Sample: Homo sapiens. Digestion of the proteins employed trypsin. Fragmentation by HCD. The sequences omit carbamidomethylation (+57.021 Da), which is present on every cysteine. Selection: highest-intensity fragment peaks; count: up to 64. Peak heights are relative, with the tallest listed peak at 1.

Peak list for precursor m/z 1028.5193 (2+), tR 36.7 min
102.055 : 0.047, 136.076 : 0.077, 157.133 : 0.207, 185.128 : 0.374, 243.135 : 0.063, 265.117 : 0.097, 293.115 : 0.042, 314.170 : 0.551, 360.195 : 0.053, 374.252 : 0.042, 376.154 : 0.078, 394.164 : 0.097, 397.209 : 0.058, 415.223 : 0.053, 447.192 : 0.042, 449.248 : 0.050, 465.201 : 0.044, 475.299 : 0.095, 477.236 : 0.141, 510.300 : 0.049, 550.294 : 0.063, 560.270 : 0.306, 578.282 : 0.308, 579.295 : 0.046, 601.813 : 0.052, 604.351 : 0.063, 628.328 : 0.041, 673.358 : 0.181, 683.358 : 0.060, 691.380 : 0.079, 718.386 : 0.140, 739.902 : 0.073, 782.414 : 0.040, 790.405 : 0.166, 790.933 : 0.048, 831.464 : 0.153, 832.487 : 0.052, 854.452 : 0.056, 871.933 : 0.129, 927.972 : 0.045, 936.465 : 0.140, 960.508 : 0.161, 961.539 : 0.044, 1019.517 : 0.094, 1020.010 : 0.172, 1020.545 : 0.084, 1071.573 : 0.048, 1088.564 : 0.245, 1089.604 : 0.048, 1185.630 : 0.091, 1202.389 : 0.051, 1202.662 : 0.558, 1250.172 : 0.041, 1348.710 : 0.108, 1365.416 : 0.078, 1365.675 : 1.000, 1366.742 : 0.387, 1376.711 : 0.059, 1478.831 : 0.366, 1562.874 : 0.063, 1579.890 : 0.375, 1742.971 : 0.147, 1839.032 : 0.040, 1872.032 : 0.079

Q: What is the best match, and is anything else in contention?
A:
1. ALEYTIYNQELNETRAK - 0.99

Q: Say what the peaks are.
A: imm E at 102.055 | imm Y at 136.076 | a2+ at 157.133 | b2+ at 185.128 | internal-LE at 243.135 | internal-YT at 265.117 | internal-EY at 293.115 | b3+ at 314.170 | y3+ at 374.252 | internal-EYT at 394.164 | y4+ at 475.299 | b4+ at 477.236 | b5-H2O+ at 560.270 | b5+ at 578.282 | y10++ at 601.813 | y5+ at 604.351 | b6-H2O+ at 673.358 | b6+ at 691.380 | y6+ at 718.386 | y13++ at 790.405 | y7+ at 831.464 | y14++ at 871.933 | y15++ at 936.465 | y8+ at 960.508 | prec-H2O++ at 1019.517 | prec-NH3++ at 1020.010 | y9+ at 1088.564 | y11+ at 1365.675

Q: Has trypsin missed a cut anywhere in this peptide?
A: Count: 1. Location: after R15.